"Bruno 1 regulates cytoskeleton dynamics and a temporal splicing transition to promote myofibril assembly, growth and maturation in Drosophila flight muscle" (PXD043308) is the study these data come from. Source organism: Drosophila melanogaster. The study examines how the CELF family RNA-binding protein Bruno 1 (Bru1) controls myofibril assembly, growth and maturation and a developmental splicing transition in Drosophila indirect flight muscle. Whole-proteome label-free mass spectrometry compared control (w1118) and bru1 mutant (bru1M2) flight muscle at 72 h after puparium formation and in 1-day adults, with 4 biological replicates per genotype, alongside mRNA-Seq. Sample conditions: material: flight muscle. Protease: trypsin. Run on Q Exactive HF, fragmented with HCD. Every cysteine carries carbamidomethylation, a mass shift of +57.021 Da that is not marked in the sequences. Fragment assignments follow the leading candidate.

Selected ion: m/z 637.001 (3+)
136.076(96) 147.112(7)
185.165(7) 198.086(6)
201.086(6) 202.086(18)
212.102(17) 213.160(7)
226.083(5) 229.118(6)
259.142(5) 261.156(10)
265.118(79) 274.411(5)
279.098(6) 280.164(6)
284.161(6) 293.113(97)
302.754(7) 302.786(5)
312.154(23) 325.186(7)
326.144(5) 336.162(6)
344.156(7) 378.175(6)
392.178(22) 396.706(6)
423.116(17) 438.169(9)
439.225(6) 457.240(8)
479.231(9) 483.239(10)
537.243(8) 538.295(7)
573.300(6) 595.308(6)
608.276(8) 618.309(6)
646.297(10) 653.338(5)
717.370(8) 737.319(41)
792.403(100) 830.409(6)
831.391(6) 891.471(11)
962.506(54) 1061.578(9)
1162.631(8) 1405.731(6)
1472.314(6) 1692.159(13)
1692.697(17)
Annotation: 147.112 y1, 457.240 y3, 792.403 y6, 396.706 y6²⁺, 891.471 y7, 962.506 y8, 1061.578 y9, 1162.631 y10, 293.113 b2, 392.178 b3, 573.300 y10-NH3²⁺, 830.409 b8-H2O, 831.391 b8-NH3, 265.118 a2, 185.165 int(VI-CO), 213.160 int(VI), 229.118 int(EV), 344.156 int(GANT), 646.297 int(PTHFY), 136.076 immonium Y
Call: YEVIGANTVAVPTHFYK
Chance of being right: 0.99
Mods: none | Formula: C90H133N21O25 | Calculated mass: 1907.9781 Da | Intensity explained: 63% | Cleavages seen: 9 of 16 | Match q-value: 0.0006 | Source protein: Endonuclease (EndoG, Q7JXB9) | Position in protein: 230-246 | Organism: Drosophila melanogaster | Observed mass: 1907.981 Da | Order not fixed by the main ion series: Y1-E2, I4-N7, P12-H14, F15-Y16
Another precursor seems to contribute: HNDAVAEMAEQVDQLNK/3 at m/z 637.97, with 261.156 y2, 438.169 b4, 537.243 b5, 608.276 b6, 737.319 b7